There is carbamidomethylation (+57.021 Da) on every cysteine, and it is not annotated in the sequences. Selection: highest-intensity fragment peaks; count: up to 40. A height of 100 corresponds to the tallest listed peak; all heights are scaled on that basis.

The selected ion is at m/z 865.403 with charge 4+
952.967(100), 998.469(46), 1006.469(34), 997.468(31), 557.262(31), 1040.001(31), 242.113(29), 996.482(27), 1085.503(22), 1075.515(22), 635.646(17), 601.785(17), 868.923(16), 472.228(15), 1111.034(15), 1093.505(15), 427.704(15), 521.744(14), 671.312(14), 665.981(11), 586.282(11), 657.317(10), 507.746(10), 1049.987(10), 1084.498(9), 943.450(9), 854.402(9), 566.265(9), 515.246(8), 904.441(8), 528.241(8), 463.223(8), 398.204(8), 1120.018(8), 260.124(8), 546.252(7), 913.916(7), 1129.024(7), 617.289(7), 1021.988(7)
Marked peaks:
1006.469 → y19++
671.312 → y19+++
1049.987 → y20++ +S
1093.505 → y21++ +S
1129.024 → y22++ +A
260.124 → b3+ +STA
515.246 → b6+ +PSA
586.282 → b7+ +A
657.317 → b8+ +A
913.916 → y17-NH3++
997.468 → y19-H2O++
1084.498 → y21-H2O++
1120.018 → y22-H2O++
242.113 → b3-H2O+
398.204 → int. PSAAA
Top hit: STAPSAAASASASAAASSPAGGGAEALELLEH[Oxidation]CGVCR, probability 0.25; else STAPSAAASASASAAASSP[Oxidation]AGGGAEALELLEHCGVCR, probability 0.05
Neutral mass: 3457.583 Da

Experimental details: The sample was prepared from Homo sapiens. Experimental condition: strain: HEK293T; material: cells; genotype: FLAG-KAP1 overexpression. The peptides come from proteins digested with trypsin. Tandem mass spectra were obtained on Q Exactive by means of HCD fragmentation.